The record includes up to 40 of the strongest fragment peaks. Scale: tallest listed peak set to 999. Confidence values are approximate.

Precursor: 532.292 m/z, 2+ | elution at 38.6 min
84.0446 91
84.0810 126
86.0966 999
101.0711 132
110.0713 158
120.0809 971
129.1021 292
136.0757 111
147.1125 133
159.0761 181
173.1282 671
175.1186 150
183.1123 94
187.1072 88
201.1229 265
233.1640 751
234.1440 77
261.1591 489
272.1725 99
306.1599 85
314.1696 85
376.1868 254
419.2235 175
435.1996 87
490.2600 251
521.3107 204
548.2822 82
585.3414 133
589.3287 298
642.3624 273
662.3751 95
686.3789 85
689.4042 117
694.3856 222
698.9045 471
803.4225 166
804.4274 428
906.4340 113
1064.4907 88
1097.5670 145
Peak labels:
| m/z | ion |
|---|---|
| 84.0446 | imm(Q-NH3) |
| 84.0810 | imm(K-NH3) |
| 86.0966 | imm(L/I) |
| 101.0711 | imm(Q) |
| 120.0809 | imm(F) |
| 129.1021 | y1-H2O |
| 147.1125 | y1 |
| 233.1640 | a2 |
| 234.1440 | y2 |
| 261.1591 | b2 |
| 314.1696 | internal-DVV |
| 376.1868 | b3 |
| 419.2235 | y4 |
| 490.2600 | y5 |
| 589.3287 | y6 |
| 803.4225 | y8 |
Plausible peptides:
#1 FLDVVAGQSK 0.99
Modifications: none; Theoretical neutral mass: 1062.5710 Da; Intensity explained: 54%; Backbone bonds with an ion: 7 of 9; From protein: Carbohydrate esterase family 16 protein (SMACR_00985, A0A8S8ZHI1); Measured neutral mass: 1062.569 Da; Specificity: one end was not made by the enzyme; Order taken from the database: F1-L2, G7-Q8

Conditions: In terms of species, the sample is from Sordaria macrospora. The sample: strain: R19027 (wild type); genotype: wild type; genome: PRJNA391581; material: mycelium; time: 7 days; medium: BMM liquid medium; method: trypsin digestion, pH 8. Digest: trypsin.